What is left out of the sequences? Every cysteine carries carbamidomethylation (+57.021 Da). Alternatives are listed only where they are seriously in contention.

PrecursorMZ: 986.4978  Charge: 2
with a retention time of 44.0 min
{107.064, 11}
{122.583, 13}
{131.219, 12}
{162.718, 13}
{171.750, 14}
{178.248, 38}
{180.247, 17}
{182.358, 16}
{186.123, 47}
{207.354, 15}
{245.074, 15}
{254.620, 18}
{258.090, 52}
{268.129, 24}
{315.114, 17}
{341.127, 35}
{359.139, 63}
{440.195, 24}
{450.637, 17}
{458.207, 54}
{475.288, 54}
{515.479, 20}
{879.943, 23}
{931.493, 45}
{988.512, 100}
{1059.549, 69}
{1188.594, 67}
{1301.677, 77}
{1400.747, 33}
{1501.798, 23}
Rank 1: not identified
Neutral mass: 1970.981 Da

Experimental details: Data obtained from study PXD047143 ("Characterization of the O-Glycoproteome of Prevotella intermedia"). Derived from Prevotella intermedia ATCC 25611 = DSM 20706. Experimental condition: strain: ATCC 25611. Peptides were produced with trypsin as the protease. The instrument was Orbitrap Fusion Lumos.